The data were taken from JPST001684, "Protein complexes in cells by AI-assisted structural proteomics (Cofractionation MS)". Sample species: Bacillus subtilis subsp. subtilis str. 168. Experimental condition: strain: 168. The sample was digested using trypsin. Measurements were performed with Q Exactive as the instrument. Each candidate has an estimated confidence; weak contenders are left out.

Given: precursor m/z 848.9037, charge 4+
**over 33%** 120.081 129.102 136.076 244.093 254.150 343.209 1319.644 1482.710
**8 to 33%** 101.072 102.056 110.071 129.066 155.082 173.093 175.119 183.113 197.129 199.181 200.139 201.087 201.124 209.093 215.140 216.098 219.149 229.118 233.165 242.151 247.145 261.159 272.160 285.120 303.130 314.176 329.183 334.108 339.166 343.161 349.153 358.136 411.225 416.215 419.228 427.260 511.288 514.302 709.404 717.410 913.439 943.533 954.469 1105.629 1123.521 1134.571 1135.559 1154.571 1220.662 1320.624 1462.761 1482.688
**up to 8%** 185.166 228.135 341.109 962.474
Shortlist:
1) ATVFIADM[Oxidation]EQFAEVNEVYGQYFDTHKPAR (90%)
Modified residues: oxidation on M8
Calculated mass: 3391.5819 Da
Error: +1.1 ppm
Explained intensity: 65%
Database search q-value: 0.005
Precursor neutral mass: 3391.586 Da
Order taken from the database: A1-T2, I5-E13, V14-V17, G19-Q20, Y21-D23, T24-K26, P27-A28
Interpreted peaks: 120.081 is F immonium, 343.209 is y3, 254.150 is b3-H2O, 1482.710 is y12, 1319.644 is y11, 136.076 is Y immonium, 244.093 is internal NE, 101.072 is Q immonium, 343.161 is internal EVN, 175.119 is y1, 201.124 is internal TV, 173.093 is b2, 709.404 is y6, 216.098 is internal NE-CO, 272.160 is b3, 247.145 is internal VF, 419.228 is b4, 102.056 is E immonium, 201.087 is internal AE, 261.159 is internal FI, 233.165 is internal FI-CO, 110.071 is H immonium, 1134.571 is y9, 219.149 is internal VF-CO, 514.302 is b5-H2O, 183.113 is internal TV-H2O, 229.118 is internal EV, 349.153 is internal YGQ, 334.108 is internal ADM[Oxidation], 954.469 is y8-NH3, 155.082 is b2-H2O, 962.474 is y16^2